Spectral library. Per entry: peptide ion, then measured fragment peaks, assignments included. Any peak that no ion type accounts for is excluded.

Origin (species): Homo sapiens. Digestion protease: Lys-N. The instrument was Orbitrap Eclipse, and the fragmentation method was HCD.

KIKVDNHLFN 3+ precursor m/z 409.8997
120.081  100 <immonium F>
133.061  78 <y1+>
225.159  4 <b2-NH3+>
233.165  3 <internal LF-CO>
242.187  4 <b2+>
252.108  3 <internal NH>
261.158  3 <internal LF>
263.103  9 <y2-NH3+>
280.129  9 <y2+>
365.193  2 <internal NHL>
367.135  3 <internal DNH>
418.243  33 <b7++>
466.271  25 <b8-NH3++>
474.785  19 <b8++>
541.785  4 <y9-NH3++>
627.287  3 <y5-NH3+>
698.412  4 <b6+>
742.313  3 <y6-NH3+>
818.451  7 <b7-NH3+>
835.478  11 <b7+>
841.382  4 <y7-NH3+>
Conf.: 99%